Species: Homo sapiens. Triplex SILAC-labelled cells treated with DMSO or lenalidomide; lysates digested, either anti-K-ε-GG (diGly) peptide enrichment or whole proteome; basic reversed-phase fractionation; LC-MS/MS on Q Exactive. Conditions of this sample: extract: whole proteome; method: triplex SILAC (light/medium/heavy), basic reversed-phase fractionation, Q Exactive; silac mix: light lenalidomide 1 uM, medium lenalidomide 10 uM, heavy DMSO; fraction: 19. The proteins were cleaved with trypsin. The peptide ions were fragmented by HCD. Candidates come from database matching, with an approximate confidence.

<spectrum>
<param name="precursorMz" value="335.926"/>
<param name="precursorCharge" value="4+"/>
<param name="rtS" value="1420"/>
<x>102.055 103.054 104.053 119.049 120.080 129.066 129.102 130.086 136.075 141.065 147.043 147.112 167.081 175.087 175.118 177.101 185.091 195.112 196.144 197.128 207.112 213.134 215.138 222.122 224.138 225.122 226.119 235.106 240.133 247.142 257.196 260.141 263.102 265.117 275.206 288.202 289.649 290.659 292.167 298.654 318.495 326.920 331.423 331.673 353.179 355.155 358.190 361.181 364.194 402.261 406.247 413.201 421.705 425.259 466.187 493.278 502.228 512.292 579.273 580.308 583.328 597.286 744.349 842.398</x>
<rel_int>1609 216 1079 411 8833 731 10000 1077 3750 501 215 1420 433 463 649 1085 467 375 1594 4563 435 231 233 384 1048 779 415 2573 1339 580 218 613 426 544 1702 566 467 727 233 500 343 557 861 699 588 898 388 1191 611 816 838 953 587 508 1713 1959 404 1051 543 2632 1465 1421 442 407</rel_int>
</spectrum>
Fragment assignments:
y1-H2O	129.102
immonium F	120.080
y5	580.308
y4	493.278
y2	275.206
immonium E	102.055
b5-NH3	597.286
y1	147.112
immonium M	104.053
y1-NH3	130.086
b2-H2O	224.138
precursor-H2O++++	331.423
y3	406.247
b2-NH3	225.122
y5++	290.659
precursor-NH3++++	331.673
y6++	364.194
b3-H2O	353.179
y7++	421.705
y4++	247.142
b5-H2O++	298.654
b6-NH3	744.349
y7	842.398
y3-NH3++	195.112
y2-H2O	257.196
Assignment: QLEKDFSSMKK
Estimated probability: 0.99
Competing matches: none found
Modified residues: none
Elemental formula: C58H97N15O19S
Intensity explained: 54%
Bond coverage: 7 of 10
Organism: Homo sapiens
Measured neutral mass: 1339.675 Da
Order not shown by the fragments: Q1-K4